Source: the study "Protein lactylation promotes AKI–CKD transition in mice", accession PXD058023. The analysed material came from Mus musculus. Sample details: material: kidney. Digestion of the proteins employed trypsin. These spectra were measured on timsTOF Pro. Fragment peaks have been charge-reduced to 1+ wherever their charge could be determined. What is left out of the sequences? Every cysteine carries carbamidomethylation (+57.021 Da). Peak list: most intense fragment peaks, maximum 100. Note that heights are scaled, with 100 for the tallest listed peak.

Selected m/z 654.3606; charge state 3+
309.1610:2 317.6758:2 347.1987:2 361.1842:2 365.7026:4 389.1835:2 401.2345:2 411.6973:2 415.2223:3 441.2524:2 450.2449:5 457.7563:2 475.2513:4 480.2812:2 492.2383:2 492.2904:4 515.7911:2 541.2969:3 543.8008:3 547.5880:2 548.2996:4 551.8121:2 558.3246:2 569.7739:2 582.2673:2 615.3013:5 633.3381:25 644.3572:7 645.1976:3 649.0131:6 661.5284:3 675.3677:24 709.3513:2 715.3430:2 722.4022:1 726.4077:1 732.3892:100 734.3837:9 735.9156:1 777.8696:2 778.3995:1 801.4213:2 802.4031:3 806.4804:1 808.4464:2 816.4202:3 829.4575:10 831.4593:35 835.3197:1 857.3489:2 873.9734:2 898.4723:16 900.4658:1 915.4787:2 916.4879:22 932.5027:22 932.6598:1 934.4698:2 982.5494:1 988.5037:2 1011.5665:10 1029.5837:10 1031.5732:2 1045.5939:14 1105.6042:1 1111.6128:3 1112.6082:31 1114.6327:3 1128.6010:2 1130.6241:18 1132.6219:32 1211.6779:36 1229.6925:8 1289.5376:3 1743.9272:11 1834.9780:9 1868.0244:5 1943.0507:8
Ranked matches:
- KYNINPVSLTVGK[Lactyl]QEAK [90%]
Mods: lactylation on K13; Chemical formula: C87H145N23O28; Monoisotopic mass: 1960.0629 Da; Error: -1.5 ppm; Intensity explained: 74%; Bond coverage: 10 of 16; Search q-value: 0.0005; Protein match: Alpha-aminoadipic semialdehyde synthase, mitochondrial (Aass, Q99K67); Location: 523-539; Precursor neutral mass: 1960.060 Da; Residues whose order the peaks leave open: K1-N5, Q14-E15, A16-K17
Identified fragments:
b6^2: 365.7026
b3-17: 389.1835
y8-18^2: 457.7563
y4: 475.2513
b5: 633.3381
y5: 675.3677
y6: 732.3892
b7: 829.4575
y7: 831.4593
b8-18: 898.4723
y8-17: 915.4787
b8: 916.4879
y8: 932.5027
b9-18: 1011.5665
b9: 1029.5837
y9: 1045.5939
b10-18: 1112.6082
b10: 1130.6241
y10: 1132.6219
b11-18: 1211.6779
b11: 1229.6925
b15: 1743.9272